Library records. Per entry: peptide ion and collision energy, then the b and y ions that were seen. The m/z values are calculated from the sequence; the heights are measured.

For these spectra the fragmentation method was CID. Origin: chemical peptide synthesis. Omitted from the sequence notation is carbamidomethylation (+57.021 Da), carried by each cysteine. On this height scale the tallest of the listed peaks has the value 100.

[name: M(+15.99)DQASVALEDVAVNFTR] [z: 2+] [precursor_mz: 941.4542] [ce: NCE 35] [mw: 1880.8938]
263.07  1 b2; 276.17  3 y2
391.13  10 b3; 423.24  13 y3
461.24  2 y8²⁺; 462.17  11 b4
537.28  99 y4; 549.20  6 b5
582.31  1 y10²⁺; 636.35  41 y5
648.27  16 b6; 667.36  2 y12²⁺
707.38  67 y6; 719.30  16 b7
746.39  1 y14²⁺; 806.45  22 y7
810.42  9 y15²⁺; 832.39  13 b8
921.48  47 y8; 961.43  11 b9
1050.52  53 y9; 1076.46  14 b10
1163.61  51 y10; 1175.52  26 b11
1234.64  100 y11; 1246.56  20 b12
1333.71  19 y12; 1345.63  40 b13
1420.74  22 y13; 1459.67  8 b14
1491.78  10 y14; 1606.74  5 b15
1619.84  2 y15; 1707.79  5 b16
1734.87  1 y16

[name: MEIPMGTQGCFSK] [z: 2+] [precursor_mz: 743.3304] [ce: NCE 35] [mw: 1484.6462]
234.14  1 y2; 261.09  19 b2
374.17  18 b3; 381.21  1 y3
414.19  1 y7²⁺; 471.23  1 b4
508.22  1 y9²⁺; 541.24  1 y4
556.75  68 y10²⁺; 598.27  5 y5
602.27  3 b5; 613.29  32 y11²⁺
659.29  1 b6; 677.81  1 y12²⁺
726.32  4 y6; 760.34  1 b7
827.37  2 y7; 884.39  8 y8
888.40  2 b8; 945.42  1 b9
1015.43  3 y9; 1105.45  1 b10
1112.49  100 y10; 1225.57  5 y11
1252.52  1 b11; 1339.55  1 b12
1354.61  1 y12

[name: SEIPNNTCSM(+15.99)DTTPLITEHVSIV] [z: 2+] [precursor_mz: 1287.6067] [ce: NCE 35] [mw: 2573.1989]
427.22  1 b4; 554.33  2 y5
655.30  1 b6; 655.37  1 y12²⁺
683.37  1 y6; 756.35  1 b7
784.42  12 y7; 786.40  2 y14²⁺
897.50  3 y8; 909.93  1 y16²⁺
916.38  2 b8; 960.46  1 y17²⁺
1010.59  1 y9; 1017.48  2 y18²⁺
1074.50  2 y19²⁺; 1079.47  2 b19²⁺
1107.64  28 y10; 1123.03  100 y20²⁺
1129.01  1 b20²⁺; 1150.45  1 b10
1172.53  6 b21²⁺; 1179.57  11 y21²⁺
1208.69  7 y11; 1229.07  7 b22²⁺
1244.09  1 y22²⁺; 1265.48  2 b11
1309.74  3 y12; 1366.52  1 b12
1424.76  5 y13; 1467.57  7 b13
1571.80  1 y14; 1658.83  7 y15
1677.71  3 b15; 1790.79  5 b16
1818.86  2 y16; 1891.84  2 b17
1919.91  5 y17

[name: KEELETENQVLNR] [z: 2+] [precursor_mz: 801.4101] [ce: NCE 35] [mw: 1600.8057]
258.14  5 b2; 289.16  9 y2
372.21  3 y6²⁺; 387.19  6 b3
402.25  22 y3; 436.73  1 y7²⁺
487.23  1 b8²⁺; 487.26  1 y8²⁺
500.27  6 b4; 501.31  22 y4
551.26  1 b9²⁺; 551.78  1 y9²⁺
608.32  1 y10²⁺; 629.31  31 b5
629.37  31 y5; 657.33  1 b11²⁺
714.35  1 b12²⁺; 730.36  7 b6
737.36  2 y12²⁺; 743.42  49 y6
859.40  15 b7; 872.46  33 y7
973.45  100 b8; 973.51  100 y8
1101.51  8 b9; 1102.55  65 y9
1200.57  17 b10; 1215.63  36 y10
1313.66  11 b11; 1344.68  29 y11
1427.70  6 b12; 1473.72  22 y12

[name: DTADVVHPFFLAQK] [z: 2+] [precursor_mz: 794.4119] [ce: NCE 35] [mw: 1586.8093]
275.17  2 y2; 288.12  3 b3
346.21  5 y3; 403.15  13 b4
425.74  1 y7²⁺; 459.29  5 y4
491.74  1 b9²⁺; 494.27  6 y8²⁺
502.21  19 b5; 543.81  2 y9²⁺
565.27  1 b10²⁺; 593.34  8 y10²⁺
601.28  16 b6; 606.36  7 y5
621.81  1 b11²⁺; 650.86  10 y11²⁺
657.33  1 b12²⁺; 686.37  13 y12²⁺
721.36  3 b13²⁺; 736.90  31 y13²⁺
738.34  45 b7; 753.43  7 y6
835.39  1 b8; 850.48  100 y7
982.46  4 b9; 987.54  77 y8
1086.61  43 y9; 1129.53  7 b10
1185.68  5 y10; 1242.62  9 b11
1300.70  3 y11; 1313.65  11 b12
1371.74  1 y12; 1441.71  9 b13

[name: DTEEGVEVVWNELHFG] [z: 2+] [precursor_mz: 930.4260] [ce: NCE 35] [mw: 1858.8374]
346.12  1 b3; 360.17  21 y3
473.25  9 y4; 475.17  5 b4
501.25  1 y8²⁺; 532.19  4 b5
602.29  21 y5; 615.30  3 y10²⁺
631.26  18 b6; 664.84  1 y11²⁺
693.35  2 y12²⁺; 716.34  46 y6
760.30  18 b7; 859.37  45 b8
872.91  8 y15²⁺; 902.42  100 y7

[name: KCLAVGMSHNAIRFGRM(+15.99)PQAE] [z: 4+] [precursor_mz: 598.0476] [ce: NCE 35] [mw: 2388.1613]
219.10  1 y2; 237.13  1 b4²⁺
286.66  1 b5²⁺; 289.13  2 b2
315.18  1 b6²⁺; 347.16  1 y3
366.84  1 b10³⁺; 374.18  2 y6²⁺
390.52  1 b11³⁺; 402.22  2 b3
407.55  1 y10³⁺; 424.21  1 b8²⁺
428.22  2 b12³⁺; 431.22  1 y11³⁺
444.21  6 y4; 469.24  2 y12³⁺
473.25  5 b4; 476.22  2 y8²⁺
480.25  3 b13³⁺; 492.74  5 b9²⁺
529.27  4 b14³⁺; 543.94  17 y14³⁺
548.28  13 b15³⁺; 549.76  12 b10²⁺
554.27  8 y9²⁺; 572.32  6 b5
585.28  11 b11²⁺; 587.62  6 y15³⁺
591.24  1 y5; 606.62  10 y16³⁺
610.81  4 y10²⁺; 629.34  12 b6
639.65  14 y17³⁺; 646.33  15 y11²⁺
649.33  5 b17³⁺; 663.32  7 y18³⁺
703.35  42 y12²⁺; 724.36  9 b19³⁺
747.35  15 y6; 754.36  100 y20³⁺
760.38  8 b7; 771.88  20 y13²⁺
804.37  2 y7; 815.40  23 y14²⁺
821.92  6 b15²⁺; 847.42  5 b8
880.92  4 y15²⁺; 909.43  39 y16²⁺
951.44  2 y8; 958.96  19 y17²⁺
973.49  1 b17²⁺; 984.48  1 b9
994.48  21 y18²⁺; 1022.01  1 b18²⁺
1098.52  1 b10; 1107.54  1 y9
1121.56  1 b20²⁺; 1169.56  1 b11
1220.62  1 y10; 1291.66  1 y11
1438.74  1 b13

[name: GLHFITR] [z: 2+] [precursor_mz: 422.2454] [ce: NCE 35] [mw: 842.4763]
171.11  1 b2; 175.12  2 y1
228.12  1 b4²⁺; 276.17  3 y2
308.17  16 b3; 337.19  100 y5²⁺
389.25  13 y3; 393.73  2 y6²⁺
455.24  5 b4; 536.32  43 y4
568.32  2 b5; 669.37  1 b6
673.38  7 y5; 786.46  1 y6

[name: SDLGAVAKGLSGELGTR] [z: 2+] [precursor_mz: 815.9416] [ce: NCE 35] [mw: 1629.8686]
276.17  1 y2; 316.15  1 b3
333.19  2 y3; 373.17  1 b4
400.22  1 b9²⁺; 444.21  8 b5
445.24  2 y9²⁺; 446.27  10 y4
500.28  1 b11²⁺; 509.29  2 y10²⁺
543.28  8 b6; 544.81  4 y11²⁺
575.31  2 y5; 593.31  1 b13²⁺
594.34  6 y12²⁺; 614.31  8 b7
629.86  4 y13²⁺; 632.34  10 y6
658.37  10 y14²⁺; 678.36  1 b15²⁺
714.91  100 y15²⁺; 719.37  20 y7
742.41  2 b8; 772.43  2 y16²⁺
799.43  5 b9; 832.45  11 y8
889.47  88 y9; 912.51  7 b10
999.55  4 b11; 1017.57  35 y10
1056.57  1 b12; 1088.61  50 y11
1185.61  4 b13; 1187.67  13 y12
1258.71  2 y13; 1298.70  2 b14
1315.73  2 y14; 1355.72  1 b15
1428.82  1 y15; 1456.76  1 b16